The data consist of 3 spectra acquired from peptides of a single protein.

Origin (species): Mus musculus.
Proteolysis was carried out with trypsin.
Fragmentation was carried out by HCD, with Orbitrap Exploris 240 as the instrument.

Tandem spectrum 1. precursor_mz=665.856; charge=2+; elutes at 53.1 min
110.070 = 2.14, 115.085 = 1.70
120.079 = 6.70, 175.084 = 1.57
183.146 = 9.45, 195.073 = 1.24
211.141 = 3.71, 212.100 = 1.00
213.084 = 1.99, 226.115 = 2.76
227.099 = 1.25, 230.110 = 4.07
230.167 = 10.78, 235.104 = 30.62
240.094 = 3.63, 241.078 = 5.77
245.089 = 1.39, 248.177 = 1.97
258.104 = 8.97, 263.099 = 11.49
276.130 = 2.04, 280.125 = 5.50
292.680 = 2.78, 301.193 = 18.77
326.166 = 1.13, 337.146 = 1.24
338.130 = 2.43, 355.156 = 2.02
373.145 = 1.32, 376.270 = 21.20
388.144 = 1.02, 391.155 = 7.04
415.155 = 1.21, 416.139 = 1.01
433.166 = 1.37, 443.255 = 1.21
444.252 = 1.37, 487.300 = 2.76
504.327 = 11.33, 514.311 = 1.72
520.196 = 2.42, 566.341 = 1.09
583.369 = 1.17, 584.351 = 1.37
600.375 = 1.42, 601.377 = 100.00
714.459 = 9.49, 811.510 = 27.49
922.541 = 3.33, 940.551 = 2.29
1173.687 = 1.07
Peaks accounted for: 120.079 -> imm F, 183.146 -> int PL-CO, 211.141 -> int PL, 226.115 -> int PQ, 227.099 -> int EP, 230.110 -> int QE-CO, 230.167 -> cleaved tag, 235.104 -> a2, 240.094 -> int QE-H2O, 245.089 -> b2-H2O, 258.104 -> int QE, 263.099 -> b2, 276.130 -> int FQ, 337.146 -> int QEP-H2O, 355.156 -> int QEP, 373.145 -> b3-H2O, 376.270 -> y1, 391.155 -> b3, 487.300 -> y2-NH3, 504.327 -> y2, 520.196 -> b4, 583.369 -> y3-H2O, 584.351 -> y3-NH3, 601.377 -> y3, 714.459 -> y4, 811.510 -> y5, 922.541 -> y6-H2O, 940.551 -> y6
Putative IDs:
* DFQEPLPQK(+229.16) | very high, 99%

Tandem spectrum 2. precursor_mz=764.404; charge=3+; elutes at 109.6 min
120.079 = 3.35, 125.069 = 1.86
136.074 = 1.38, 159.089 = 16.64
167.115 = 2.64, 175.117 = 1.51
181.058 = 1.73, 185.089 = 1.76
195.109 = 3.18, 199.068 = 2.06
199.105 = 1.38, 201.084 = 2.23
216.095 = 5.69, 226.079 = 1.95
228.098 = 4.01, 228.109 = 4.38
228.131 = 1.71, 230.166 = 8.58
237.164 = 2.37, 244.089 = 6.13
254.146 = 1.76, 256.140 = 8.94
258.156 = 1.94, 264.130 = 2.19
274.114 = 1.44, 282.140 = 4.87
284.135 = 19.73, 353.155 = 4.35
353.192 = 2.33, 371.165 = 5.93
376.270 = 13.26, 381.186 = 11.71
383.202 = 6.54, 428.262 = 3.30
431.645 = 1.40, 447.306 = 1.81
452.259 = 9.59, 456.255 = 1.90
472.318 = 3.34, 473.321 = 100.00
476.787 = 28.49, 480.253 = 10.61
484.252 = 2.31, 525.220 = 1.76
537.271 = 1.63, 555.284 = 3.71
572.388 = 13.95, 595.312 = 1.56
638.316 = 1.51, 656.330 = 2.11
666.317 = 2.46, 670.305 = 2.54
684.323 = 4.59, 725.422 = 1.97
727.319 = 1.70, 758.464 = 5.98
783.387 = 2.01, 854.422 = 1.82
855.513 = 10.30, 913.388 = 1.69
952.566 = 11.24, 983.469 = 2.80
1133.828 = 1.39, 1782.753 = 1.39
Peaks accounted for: 159.089 -> imm W, 167.115 -> int PP-CO, 185.089 -> int PS, 195.109 -> int PP, 199.105 -> int PT, 201.084 -> int AE, 216.095 -> a2, 226.079 -> b2-H2O, 230.166 -> cleaved tag, 237.164 -> y2^2, 244.089 -> b2, 256.140 -> int PW-CO, 274.114 -> int SW, 284.135 -> int PW, 353.155 -> int PSW-H2O, 371.165 -> int PSW, 376.270 -> y1, 381.186 -> int PPW, 383.202 -> int PWV, 428.262 -> y5^2, 473.321 -> y2, 476.787 -> y6^2, 480.253 -> int PPWV, 525.220 -> b5-H2O, 555.284 -> int PSWLA, 572.388 -> y3, 670.305 -> int PTTPSW, 684.323 -> int PSWLAE, 727.319 -> b7, 758.464 -> y4, 855.513 -> y5, 913.388 -> b8, 952.566 -> y6
Putative IDs:
* NEPTTPSWLAEIPPWVPK(+229.16) | very high, 99%

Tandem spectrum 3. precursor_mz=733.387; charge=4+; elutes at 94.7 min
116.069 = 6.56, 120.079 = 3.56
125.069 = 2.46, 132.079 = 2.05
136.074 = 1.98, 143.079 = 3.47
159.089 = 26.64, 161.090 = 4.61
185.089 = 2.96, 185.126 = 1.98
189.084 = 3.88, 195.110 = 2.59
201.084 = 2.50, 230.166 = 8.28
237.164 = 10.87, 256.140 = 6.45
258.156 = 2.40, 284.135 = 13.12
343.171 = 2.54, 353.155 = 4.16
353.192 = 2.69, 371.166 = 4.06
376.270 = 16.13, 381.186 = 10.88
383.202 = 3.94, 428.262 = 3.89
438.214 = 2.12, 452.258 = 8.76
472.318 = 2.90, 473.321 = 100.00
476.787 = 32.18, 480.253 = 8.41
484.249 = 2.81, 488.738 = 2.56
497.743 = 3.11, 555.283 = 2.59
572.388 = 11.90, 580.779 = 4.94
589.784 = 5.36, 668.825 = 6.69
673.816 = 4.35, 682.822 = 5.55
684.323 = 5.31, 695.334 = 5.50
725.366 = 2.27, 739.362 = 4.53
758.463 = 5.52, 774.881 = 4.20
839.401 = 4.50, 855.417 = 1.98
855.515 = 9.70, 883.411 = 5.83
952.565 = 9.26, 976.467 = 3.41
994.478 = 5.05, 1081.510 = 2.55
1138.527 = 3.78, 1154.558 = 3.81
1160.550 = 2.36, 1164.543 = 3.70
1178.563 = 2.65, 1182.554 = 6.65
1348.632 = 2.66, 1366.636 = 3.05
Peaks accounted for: 159.089 -> imm W, 161.090 -> a2, 185.089 -> int PS, 185.126 -> int LA, 189.084 -> b2, 195.110 -> int PP, 201.084 -> int AE, 230.166 -> cleaved tag, 237.164 -> y2^2, 256.140 -> int PW-CO, 284.135 -> int PW, 353.155 -> int PSW-H2O, 371.166 -> int PSW, 376.270 -> y1, 381.186 -> int PPW, 383.202 -> int PWV, 428.262 -> y5^2, 473.321 -> y2, 476.787 -> y6^2, 480.253 -> int PPWV, 484.249 -> int PSWL, 555.283 -> int PSWLA, 572.388 -> y3, 684.323 -> int PSWLAE, 695.334 -> int PPTRNE, 758.463 -> y4, 855.417 -> a8, 855.515 -> y5, 883.411 -> b8, 952.565 -> y6, 1081.510 -> b10, 1154.558 -> a11, 1164.543 -> b11-H2O, 1182.554 -> b11, 1348.632 -> b13-H2O, 1366.636 -> b13
Putative IDs:
* STPPTRNEPTTPSWLAEIPPWVPK(+229.16) | very high, 99%

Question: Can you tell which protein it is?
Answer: Microtubule-associated protein 1A (Map1a, Q9QYR6).